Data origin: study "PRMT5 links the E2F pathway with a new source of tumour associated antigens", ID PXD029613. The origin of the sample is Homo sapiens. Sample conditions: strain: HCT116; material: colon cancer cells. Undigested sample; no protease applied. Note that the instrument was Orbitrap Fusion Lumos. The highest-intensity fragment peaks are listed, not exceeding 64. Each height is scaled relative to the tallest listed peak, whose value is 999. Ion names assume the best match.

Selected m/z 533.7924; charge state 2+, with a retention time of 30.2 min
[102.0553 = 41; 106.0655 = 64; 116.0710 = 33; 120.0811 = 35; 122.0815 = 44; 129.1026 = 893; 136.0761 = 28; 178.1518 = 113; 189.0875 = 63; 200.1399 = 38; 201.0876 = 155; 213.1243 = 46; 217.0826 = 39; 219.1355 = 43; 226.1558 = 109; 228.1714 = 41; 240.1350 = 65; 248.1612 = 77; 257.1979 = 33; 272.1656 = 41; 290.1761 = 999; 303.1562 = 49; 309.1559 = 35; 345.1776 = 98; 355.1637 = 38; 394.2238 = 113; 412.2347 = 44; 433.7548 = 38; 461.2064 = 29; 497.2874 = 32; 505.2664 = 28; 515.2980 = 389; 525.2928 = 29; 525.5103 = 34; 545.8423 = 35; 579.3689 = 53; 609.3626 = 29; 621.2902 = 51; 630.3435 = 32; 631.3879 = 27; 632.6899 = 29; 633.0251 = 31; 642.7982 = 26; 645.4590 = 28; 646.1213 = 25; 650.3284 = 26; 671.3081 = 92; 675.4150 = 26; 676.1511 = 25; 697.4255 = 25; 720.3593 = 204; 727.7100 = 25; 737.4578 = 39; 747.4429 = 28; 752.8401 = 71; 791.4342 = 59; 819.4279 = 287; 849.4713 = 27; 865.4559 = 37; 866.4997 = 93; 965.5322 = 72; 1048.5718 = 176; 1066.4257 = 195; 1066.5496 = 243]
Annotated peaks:
mz,ion
248.1612,y(2) +KT
609.3626,y(5) +YVV
737.4578,y(6) +K
866.4997,y(7) +E
433.7548,y(7)++
201.0876,b(2) +AE
621.2902,b(5) +EKY
720.3593,b(6) +V
819.4279,b(7) +V
102.0553,y(1)-H2O
849.4713,y(7)-NH3
791.4342,a(7)
136.0761,Y immonium
Peptide matches: {"AEEKYVVKT": "99%"}
Modifications: none
Elemental formula: C48H79N11O16
Calculated mass: 1065.5706 Da
Precursor mass error: -0.4 ppm
Explained intensity: 19%
Bonds covered: 6 of 8
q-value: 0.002
Protein match: Structural maintenance of chromosomes protein 5 (SMC5, Q8IY18)
Position in protein: 615-623
Order not shown by the fragments: A1-E2, K8-T9